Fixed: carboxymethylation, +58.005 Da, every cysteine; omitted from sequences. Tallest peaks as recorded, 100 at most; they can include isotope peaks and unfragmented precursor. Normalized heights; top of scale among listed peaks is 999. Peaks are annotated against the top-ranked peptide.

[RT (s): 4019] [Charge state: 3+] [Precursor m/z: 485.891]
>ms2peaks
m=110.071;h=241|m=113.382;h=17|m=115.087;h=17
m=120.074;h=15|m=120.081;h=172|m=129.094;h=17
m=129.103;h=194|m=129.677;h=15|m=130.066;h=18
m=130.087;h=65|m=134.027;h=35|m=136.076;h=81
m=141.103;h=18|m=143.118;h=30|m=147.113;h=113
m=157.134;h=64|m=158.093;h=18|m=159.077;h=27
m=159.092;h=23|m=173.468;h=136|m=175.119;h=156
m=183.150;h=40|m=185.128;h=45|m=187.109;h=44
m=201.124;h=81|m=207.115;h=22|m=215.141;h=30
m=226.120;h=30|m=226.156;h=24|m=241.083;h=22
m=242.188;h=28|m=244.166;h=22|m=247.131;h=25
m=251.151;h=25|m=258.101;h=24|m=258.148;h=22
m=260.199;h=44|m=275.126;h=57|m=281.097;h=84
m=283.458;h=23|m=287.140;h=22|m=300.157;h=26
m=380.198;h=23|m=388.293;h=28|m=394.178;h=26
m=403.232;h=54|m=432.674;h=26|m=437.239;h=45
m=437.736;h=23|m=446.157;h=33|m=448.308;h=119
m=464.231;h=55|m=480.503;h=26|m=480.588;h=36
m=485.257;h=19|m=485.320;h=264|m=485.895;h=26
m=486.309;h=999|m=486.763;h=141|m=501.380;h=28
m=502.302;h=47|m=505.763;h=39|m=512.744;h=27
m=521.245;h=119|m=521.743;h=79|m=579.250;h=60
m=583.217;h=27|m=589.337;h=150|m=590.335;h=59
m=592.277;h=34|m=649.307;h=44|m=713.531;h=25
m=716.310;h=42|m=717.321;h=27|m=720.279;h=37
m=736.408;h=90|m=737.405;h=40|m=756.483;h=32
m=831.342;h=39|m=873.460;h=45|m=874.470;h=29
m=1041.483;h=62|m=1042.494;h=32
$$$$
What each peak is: y1 = 175.119, y3 = 403.232, y4 = 502.302, y5 = 589.337, y6 = 736.408, y7 = 873.460, y7²⁺ = 437.239, y8²⁺ = 505.763, b3 = 446.157, b4 = 583.217, b5 = 720.279, y1-NH3 = 158.093, y2-NH3 = 287.140, a1 = 134.027, a2 = 281.097, prec³⁺ = 485.895, imm. H = 110.071, imm. F = 120.081, y5 iso1 = 590.335, y6 iso1 = 737.405, y7 iso1 = 874.470
Possible identities:
- CFHHHFSVVER [confident]
Mods: only the fixed ones | Calculated monoisotopic mass: 1454.6514 Da | Matched intensity: 27% | Bonds covered: 7 of 10 | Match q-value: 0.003 | Precursor neutral mass: 1454.651 Da | Termini: one end was not made by the enzyme | Residues whose order the peaks leave open: C1-H3, V9-E10

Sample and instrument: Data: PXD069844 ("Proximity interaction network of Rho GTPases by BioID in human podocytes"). Taxon: Homo sapiens. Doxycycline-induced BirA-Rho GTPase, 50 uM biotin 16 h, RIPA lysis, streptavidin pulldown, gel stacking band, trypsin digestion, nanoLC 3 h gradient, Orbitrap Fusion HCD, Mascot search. The sample: material: immortalized podocytes, streptavidin pulldown; treatment: BioID bait Cdc42; genotype: wild type. Proteolysis was carried out with trypsin. For these measurements the instrument was Orbitrap Fusion.